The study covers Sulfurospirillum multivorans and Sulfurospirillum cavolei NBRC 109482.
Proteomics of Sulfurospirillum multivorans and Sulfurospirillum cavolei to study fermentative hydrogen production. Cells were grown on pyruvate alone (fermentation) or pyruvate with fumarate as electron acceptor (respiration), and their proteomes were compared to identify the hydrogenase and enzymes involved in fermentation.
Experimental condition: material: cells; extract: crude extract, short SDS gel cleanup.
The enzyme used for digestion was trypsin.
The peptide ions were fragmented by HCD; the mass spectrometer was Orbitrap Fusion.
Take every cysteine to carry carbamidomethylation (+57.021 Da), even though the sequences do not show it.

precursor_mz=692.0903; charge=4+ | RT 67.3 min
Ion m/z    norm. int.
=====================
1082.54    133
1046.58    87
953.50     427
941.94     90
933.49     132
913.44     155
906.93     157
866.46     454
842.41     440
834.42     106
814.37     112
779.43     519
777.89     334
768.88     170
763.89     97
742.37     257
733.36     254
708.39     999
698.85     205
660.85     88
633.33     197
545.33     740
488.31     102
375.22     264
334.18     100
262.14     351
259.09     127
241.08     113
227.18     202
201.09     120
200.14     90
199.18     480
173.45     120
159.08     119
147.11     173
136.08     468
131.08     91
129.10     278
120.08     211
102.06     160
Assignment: IIKDTERDFFMSAEESSAYGLIDK (99%)
Molecular formula: C122H189N29O42S | Theoretical neutral mass: 2764.3266 Da | Source protein: ATP-dependent Clp protease proteolytic subunit (clpP, A0AA86E0V9) | Neutral mass: 2764.332 Da
Fragment matches: imm E at 102.06, imm F at 120.08, y1-H2O at 129.10, int. SA-CO at 131.08, imm Y at 136.08, y1 at 147.11, int. SA at 159.08, a2 at 199.18, int. AE at 201.09, b2 at 227.18, int. EE-H2O at 241.08, int. EE at 259.09, y2 at 262.14, int. YGL at 334.18, y3 at 375.22, y4 at 488.31, y5 at 545.33, b10 2+ at 633.33, b11 2+ at 698.85, y6 at 708.39, b12-H2O 2+ at 733.36, b12 2+ at 742.37, b13-H2O 2+ at 768.88, b13 2+ at 777.89, y7 at 779.43, b14 2+ at 842.41, y8 at 866.46, b15 2+ at 906.93, y9 at 953.50, y10 at 1082.54